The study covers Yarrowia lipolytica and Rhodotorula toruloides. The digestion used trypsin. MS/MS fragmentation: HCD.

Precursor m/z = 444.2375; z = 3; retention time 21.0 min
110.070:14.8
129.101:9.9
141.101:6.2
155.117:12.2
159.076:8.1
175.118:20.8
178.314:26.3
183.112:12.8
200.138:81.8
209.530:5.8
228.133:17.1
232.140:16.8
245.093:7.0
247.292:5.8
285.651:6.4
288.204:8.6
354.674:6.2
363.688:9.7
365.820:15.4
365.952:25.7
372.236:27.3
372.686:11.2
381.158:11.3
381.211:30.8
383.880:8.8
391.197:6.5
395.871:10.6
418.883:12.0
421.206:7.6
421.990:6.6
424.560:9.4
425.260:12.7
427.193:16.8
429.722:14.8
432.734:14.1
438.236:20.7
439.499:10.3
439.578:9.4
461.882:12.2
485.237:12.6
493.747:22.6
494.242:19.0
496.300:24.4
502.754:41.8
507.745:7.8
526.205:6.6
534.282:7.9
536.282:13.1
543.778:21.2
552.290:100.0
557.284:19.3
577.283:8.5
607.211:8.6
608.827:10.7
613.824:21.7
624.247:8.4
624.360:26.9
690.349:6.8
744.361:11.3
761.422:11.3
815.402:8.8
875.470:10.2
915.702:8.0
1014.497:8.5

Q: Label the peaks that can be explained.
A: {"imm H": 110.070, "y1": 175.118, "a2": 200.138, "b2": 228.133, "y2": 288.204, "y6++": 381.211, "y3": 425.260, "y7-NH3++": 429.722, "y7++": 438.236, "y8-H2O++": 493.747, "y8-NH3++": 494.242, "y4": 496.300, "y8++": 502.754, "y9-NH3++": 543.778, "y9++": 552.290, "y10++": 608.827, "y5": 624.360, "y6": 761.422, "y7": 875.470}

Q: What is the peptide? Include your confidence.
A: NLVENHQAHLR
Probability correct: 99%

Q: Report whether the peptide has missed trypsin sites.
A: No site was missed.